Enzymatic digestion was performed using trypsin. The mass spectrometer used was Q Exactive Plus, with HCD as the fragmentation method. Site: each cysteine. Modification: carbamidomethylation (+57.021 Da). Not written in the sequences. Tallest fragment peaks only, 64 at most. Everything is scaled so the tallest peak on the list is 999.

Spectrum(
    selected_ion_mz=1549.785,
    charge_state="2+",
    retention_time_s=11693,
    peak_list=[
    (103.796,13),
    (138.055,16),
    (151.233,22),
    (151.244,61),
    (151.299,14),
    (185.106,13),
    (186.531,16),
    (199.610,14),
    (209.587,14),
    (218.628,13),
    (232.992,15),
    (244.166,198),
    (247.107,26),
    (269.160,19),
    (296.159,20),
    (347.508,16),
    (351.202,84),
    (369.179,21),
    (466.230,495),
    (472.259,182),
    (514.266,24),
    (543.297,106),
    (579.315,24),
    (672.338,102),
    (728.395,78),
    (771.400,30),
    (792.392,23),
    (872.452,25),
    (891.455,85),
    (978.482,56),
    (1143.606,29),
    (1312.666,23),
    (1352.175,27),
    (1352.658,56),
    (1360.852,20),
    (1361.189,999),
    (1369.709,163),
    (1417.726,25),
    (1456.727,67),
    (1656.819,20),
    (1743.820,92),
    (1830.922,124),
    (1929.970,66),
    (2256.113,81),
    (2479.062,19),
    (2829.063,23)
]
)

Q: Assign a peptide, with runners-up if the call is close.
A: YTLPPGVDPTQVSSSLSPEGTLTVEAPMPK
Match confidence: 99%

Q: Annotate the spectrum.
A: y2 244.17, b2-H2O 247.11, int(PPGV) 351.20, int(PGVD) 369.18, int(PPGVD) 466.23, y4 472.26, y5 543.30, y6 672.34, b7 728.40, y7 771.40, y8 872.45, y11 1143.61, y26^2 1312.67, y27-H2O^2 1352.18, y13-NH3 1352.66, y27^2 1361.19, y13 1369.71, y28^2 1417.73, y14 1456.73, y16 1656.82, y18 1830.92, y19 1929.97, y22 2256.11